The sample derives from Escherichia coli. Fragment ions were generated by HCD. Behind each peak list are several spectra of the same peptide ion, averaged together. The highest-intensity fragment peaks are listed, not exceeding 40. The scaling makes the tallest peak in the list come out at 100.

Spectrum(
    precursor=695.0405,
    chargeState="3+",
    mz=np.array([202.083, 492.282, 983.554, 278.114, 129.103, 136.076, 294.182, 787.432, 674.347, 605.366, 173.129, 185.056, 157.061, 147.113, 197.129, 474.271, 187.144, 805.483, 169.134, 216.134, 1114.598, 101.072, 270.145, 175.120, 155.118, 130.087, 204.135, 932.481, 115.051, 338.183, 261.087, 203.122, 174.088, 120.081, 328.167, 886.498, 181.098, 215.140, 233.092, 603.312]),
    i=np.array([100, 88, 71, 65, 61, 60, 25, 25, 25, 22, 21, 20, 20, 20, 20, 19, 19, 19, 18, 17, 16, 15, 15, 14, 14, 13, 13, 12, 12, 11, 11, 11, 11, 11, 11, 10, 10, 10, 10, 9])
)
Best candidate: SNIDTSKVNYGVTVLPTFK, probability 0.90
Modified residues: none
Calculated mass: 2082.0997 Da
Share of listed intensity explained: 57%
Bonds covered: 6 of 18
From protein: Maltose/maltodextrin-binding periplasmic protein (malE, P0AEX9)
Protein positions: 259-277
Protein's organism: Escherichia coli
Residues the ladder does not order: S1-N2, I3-V12, T13-V14, P16-T17
Interpreted peaks: [(120.08, "F immonium"), (129.10, "y1-H2O+"), (130.09, "y1-NH3+"), (136.08, "Y immonium"), (147.11, "y1+"), (174.09, "a2+"), (185.06, "b2-NH3+"), (202.08, "b2+"), (216.13, "internal SK"), (278.11, "internal NY"), (294.18, "y2+"), (474.27, "y4-H2O+"), (492.28, "y4+"), (605.37, "y5+"), (805.48, "y7+")]